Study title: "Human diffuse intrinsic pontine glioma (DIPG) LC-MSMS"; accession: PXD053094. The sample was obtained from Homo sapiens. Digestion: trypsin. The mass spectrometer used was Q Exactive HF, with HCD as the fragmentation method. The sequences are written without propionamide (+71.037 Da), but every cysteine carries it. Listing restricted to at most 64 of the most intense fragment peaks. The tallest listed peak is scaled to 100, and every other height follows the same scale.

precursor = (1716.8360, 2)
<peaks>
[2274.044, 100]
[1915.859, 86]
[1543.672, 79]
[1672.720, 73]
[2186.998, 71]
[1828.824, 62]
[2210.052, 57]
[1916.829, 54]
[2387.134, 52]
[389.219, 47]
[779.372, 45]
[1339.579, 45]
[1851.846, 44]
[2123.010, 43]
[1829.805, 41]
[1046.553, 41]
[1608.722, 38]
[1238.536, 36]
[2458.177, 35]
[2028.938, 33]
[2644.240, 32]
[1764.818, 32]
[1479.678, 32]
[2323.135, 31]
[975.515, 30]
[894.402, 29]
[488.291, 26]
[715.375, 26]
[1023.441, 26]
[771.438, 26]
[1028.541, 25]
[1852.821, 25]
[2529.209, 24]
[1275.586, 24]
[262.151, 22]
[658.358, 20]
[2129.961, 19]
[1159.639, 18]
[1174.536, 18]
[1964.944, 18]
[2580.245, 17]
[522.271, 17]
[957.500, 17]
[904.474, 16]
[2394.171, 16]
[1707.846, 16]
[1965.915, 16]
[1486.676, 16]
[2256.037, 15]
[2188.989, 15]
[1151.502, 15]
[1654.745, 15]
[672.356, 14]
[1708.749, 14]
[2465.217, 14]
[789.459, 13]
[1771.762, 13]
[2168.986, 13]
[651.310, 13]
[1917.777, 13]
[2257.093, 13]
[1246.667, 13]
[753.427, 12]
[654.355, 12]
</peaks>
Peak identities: 2274.044 is y(21)+ | 1915.859 is y(17)+ | 1543.672 is y(13)+ | 1672.720 is y(14)+ | 2186.998 is y(20)+ | 1828.824 is y(16)+ | 2387.134 is y(22)+ | 389.219 is b(3)+ | 779.372 is y(6)+ | 1339.579 is y(11)+ | 1851.846 is y(17)-CH4SO+ | 1046.553 is b(10)+ | 1608.722 is y(14)-CH4SO+ | 1238.536 is y(10)+ | 2458.177 is y(23)+ | 2028.938 is y(18)+ | 2644.240 is y(25)+ | 1764.818 is y(16)-CH4SO+ | 1479.678 is y(13)-CH4SO+ | 975.515 is b(9)+ | 894.402 is y(7)+ | 488.291 is b(4)+ | 715.375 is y(6)-CH4SO+ | 1023.441 is y(8)+ | 771.438 is b(7)-H2O+ | 1028.541 is b(10)-H2O+ | 2529.209 is y(24)+ | 1275.586 is y(11)-CH4SO+ | 262.151 is y(2)+ | 658.358 is b(6)-H2O+ | 2129.961 is y(19)+ | 1159.639 is b(11)+ | 1174.536 is y(10)-CH4SO+ | 522.271 is y(4)+ | 957.500 is b(9)-H2O+ | 904.474 is b(8)+ | 1707.846 is prec-H2O++ | 1486.676 is y(12)+ | 2256.037 is y(21)-H2O+ | 1151.502 is y(9)+ | 789.459 is b(7)+ | 1771.762 is y(15)+ | 2168.986 is y(20)-H2O+ | 651.310 is y(5)+ | 1246.667 is b(12)+
Possible identities:
1) LFQVSTLDAALSGTLSGVEGFTSQEDQEM[Oxidation]LSR (prob. 99%)
Modified residues: oxidation on M29 | Precursor error: +5.0 ppm | Intensity explained: 77% | Bond coverage: 25 of 31 | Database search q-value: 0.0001 | From protein: DNA replication licensing factor MCM5 (MCM5, P33992) | Neutral mass: 3431.657 Da | Order taken from the database: L1-Q3, S5-L7, M29-L30, S31-R32